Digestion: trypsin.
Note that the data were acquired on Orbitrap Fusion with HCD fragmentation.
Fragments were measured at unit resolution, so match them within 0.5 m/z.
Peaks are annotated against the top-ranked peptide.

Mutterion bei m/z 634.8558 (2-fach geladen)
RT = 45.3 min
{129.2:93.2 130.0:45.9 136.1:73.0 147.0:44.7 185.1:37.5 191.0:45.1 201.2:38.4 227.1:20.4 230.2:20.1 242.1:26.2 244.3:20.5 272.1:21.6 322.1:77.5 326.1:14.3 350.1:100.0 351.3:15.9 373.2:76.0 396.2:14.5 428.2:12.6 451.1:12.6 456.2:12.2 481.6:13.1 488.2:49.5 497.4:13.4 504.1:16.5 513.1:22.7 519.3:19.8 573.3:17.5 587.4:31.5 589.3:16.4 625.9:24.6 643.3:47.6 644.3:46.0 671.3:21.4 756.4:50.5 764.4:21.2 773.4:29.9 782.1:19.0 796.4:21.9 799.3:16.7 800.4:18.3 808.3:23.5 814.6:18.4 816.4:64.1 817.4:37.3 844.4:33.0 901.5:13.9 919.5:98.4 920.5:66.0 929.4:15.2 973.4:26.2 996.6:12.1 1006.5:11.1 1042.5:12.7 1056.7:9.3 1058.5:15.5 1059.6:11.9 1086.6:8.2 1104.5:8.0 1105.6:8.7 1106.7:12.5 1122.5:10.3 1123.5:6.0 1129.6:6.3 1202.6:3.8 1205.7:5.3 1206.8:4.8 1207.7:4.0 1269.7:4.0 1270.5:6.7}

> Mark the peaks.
{"y1+ +K": 147.0, "y6+": 643.3, "y7+ +L": 756.4, "y8+ +Y": 919.5, "y9+ +W": 1105.6, "b2+ +YW": 350.1, "b3+ +Y": 513.1, "b9+": 1122.5, "y8-H2O+": 901.5, "b9-H2O+": 1104.5, "a2+": 322.1, "precursor-H2O++": 625.9, "b2+ iso1": 351.3, "y8+ iso1": 920.5, "b9+ iso1": 1123.5}

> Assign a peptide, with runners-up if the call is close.
YWYLGPLKTK
Assignment confidence: very high, 98%